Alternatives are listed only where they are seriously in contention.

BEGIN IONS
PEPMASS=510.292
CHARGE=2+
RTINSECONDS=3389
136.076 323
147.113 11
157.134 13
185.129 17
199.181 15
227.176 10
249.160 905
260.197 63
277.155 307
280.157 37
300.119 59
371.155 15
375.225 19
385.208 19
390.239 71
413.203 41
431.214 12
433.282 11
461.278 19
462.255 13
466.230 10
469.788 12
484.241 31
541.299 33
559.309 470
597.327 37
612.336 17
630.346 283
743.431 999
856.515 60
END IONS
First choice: YILAPSDLK [99%]
Monoisotopic mass: 1018.5699 Da
Assigned peaks: {"y1": 147.11, "y2": 260.20, "y3": 375.23, "y4": 462.26, "y5": 559.31, "y5 2+": 280.16, "y6": 630.35, "y7": 743.43, "y8": 856.52, "b2": 277.16, "b3": 390.24, "b4": 461.28, "y5-H2O": 541.30, "y6-H2O": 612.34, "a2": 249.16, "a4": 433.28, "int(LA-CO)": 157.13, "int(LA)": 185.13, "int(IL-CO)": 199.18, "int(IL)": 227.18, "int(PSD)": 300.12, "int(APSD)": 371.16, "int(PSDL)": 413.20, "imm Y": 136.08}

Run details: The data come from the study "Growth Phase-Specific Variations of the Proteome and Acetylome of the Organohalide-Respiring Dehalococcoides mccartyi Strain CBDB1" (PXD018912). The sample was obtained from Dehalococcoides mccartyi CBDB1. The study examines how the proteome and the lysine acetylome of the organohalide-respiring bacterium Dehalococcoides mccartyi strain CBDB1 change across growth phases when it grows on 1,2,3-trichlorobenzene. Triplicate cultures were harvested in exponential and stationary phase. A second experiment also covered the inoculum and a control culture without electron acceptor, alongside transcript quantification of reductive dehalogenase genes. Conditions of this sample: strain: CBDB1; material: cells; medium: carbonate-buffered synthetic medium with acetate, hydrogen and 1,2,3-trichlorobenzene. Digestion: trypsin.